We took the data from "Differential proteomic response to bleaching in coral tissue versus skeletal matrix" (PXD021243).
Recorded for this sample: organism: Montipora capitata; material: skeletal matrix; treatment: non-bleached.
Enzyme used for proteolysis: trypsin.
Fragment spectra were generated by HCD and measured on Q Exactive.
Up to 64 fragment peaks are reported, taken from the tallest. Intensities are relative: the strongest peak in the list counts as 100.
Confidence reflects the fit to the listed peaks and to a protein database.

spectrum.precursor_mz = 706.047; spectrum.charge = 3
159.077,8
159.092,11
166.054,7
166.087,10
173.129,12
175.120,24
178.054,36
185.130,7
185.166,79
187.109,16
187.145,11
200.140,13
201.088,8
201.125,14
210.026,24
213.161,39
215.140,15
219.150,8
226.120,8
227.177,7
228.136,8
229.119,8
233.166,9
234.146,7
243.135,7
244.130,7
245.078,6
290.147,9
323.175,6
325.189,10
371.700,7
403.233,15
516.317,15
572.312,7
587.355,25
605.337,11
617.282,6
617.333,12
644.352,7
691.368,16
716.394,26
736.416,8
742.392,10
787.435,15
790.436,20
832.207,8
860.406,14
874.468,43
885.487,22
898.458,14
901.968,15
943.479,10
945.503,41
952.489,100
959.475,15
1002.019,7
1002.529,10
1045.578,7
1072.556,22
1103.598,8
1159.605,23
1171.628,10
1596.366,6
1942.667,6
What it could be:
  LVTSDELAKDVASAEALLDR | very high
Elemental formula: C90H154N24O34; Matched intensity: 65%; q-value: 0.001; Order not fixed by the main ion series: S4-E6, L7-A8
Marked peaks:
159.077,8 (int. AS)
159.092,11 (?)
166.054,7 (?)
166.087,10 (?)
173.129,12 (int. VT-CO)
175.120,24 (y1)
178.054,36 (?)
185.130,7 (int. LA)
185.166,79 (a2)
187.109,16 (?)
187.145,11 (?)
200.140,13 (int. AK)
201.088,8 (int. AE)
201.125,14 (int. VT)
210.026,24 (?)
213.161,39 (b2)
215.140,15 (int. EL-CO)
219.150,8 (?)
226.120,8 (?)
227.177,7 (int. LL)
228.136,8 (?)
229.119,8 (int. LD)
233.166,9 (?)
234.146,7 (?)
243.135,7 (int. EL)
244.130,7 (int. KD)
245.078,6 (int. DE)
290.147,9 (y2)
323.175,6 (?)
325.189,10 (?)
371.700,7 (?)
403.233,15 (y3)
516.317,15 (y4)
572.312,7 (?)
587.355,25 (y5)
605.337,11 (?)
617.282,6 (?)
617.333,12 (?)
644.352,7 (y12 2+)
691.368,16 (?)
716.394,26 (y6)
736.416,8 (y14 2+)
742.392,10 (?)
787.435,15 (y7)
790.436,20 (?)
832.207,8 (?)
860.406,14 (?)
874.468,43 (y8)
885.487,22 (?)
898.458,14 (?)
901.968,15 (y17 2+)
943.479,10 (y18-H2O 2+)
945.503,41 (y9)
952.489,100 (y18 2+)
959.475,15 (?)
1002.019,7 (y19 2+)
1002.529,10 (y19 2+ isotope)
1045.578,7 (?)
1072.556,22 (b10)
1103.598,8 (?)
1159.605,23 (y11)
1171.628,10 (b11)
1596.366,6 (?)
1942.667,6 (?)